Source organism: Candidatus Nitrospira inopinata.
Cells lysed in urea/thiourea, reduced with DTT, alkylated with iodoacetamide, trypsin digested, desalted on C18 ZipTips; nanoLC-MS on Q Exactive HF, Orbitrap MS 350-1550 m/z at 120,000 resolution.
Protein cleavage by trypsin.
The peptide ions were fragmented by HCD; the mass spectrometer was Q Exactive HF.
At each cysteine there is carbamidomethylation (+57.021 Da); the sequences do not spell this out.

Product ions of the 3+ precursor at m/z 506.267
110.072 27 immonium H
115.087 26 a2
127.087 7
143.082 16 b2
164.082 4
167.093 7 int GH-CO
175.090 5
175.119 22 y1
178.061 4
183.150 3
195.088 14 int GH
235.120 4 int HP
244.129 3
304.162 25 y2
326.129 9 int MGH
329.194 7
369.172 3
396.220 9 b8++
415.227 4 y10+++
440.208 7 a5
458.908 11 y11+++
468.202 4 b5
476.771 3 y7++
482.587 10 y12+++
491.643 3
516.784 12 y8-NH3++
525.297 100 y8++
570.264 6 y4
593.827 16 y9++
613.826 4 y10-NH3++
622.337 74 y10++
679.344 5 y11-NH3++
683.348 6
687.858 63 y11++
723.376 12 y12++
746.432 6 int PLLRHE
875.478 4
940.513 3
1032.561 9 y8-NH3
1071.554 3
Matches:
1. AAMGHPLLRHEER: 0.99
Molecular formula: C64H105N23O18S; Theoretical neutral mass: 1515.7729 Da; Explained intensity: 90%; Bonds covered: 10 of 12; Protein: Glycine--tRNA ligase alpha subunit (glyQ, A0A0S4KVG9); Protein positions: 283-295; Organism: Candidatus Nitrospira; Precursor neutral mass: 1515.779 Da; Order not fixed by the main ion series: H10-E11